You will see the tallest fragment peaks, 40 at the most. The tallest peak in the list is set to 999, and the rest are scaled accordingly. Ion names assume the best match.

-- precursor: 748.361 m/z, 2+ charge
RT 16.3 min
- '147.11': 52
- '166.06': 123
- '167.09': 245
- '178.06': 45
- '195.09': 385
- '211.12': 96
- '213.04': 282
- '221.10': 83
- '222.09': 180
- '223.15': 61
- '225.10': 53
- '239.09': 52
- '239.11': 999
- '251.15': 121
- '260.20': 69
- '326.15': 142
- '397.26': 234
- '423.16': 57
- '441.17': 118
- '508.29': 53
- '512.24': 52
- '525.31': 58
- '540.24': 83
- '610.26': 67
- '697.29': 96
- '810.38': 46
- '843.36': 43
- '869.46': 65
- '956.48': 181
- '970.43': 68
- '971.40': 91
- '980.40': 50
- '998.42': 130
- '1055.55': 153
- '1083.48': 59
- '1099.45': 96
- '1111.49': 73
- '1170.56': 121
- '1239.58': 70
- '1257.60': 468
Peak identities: 147.11 (y1 +K); 260.20 (y2 +L); 397.26 (y3 +H); 525.31 (y4 +Q); 956.48 (y8); 1055.55 (y9 +V); 1170.56 (y10 +D); 1257.60 (y11 +S); 239.11 (b2 +TH); 326.15 (b3 +S); 441.17 (b4 +D); 540.24 (b5 +V); 971.40 (b9); 508.29 (y4-NH3); 1239.58 (y11-H2O); 221.10 (b2-H2O); 423.16 (b4-H2O); 211.12 (a2); 512.24 (a5); 223.15 (int(HL-CO)); 225.10 (int(HS)); 251.15 (int(HL))
Putative IDs:
1. THSDVSSEQQHLK, 99%
Mods: none
Share of listed intensity explained: 62%
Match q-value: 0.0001
Residues whose order the peaks leave open: T1-H2, S6-Q9

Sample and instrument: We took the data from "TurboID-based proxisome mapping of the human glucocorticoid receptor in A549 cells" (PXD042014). In terms of species, the sample is from Homo sapiens. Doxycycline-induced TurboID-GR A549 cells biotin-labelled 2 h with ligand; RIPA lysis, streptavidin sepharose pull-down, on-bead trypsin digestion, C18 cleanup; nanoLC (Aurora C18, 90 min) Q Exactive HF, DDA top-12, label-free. Sample conditions: strain: A549; material: cells; extract: streptavidin pull-down of biotinylated proteins. Peptides were produced with trypsin as the protease. Data were collected with HCD fragmentation on Q Exactive HF.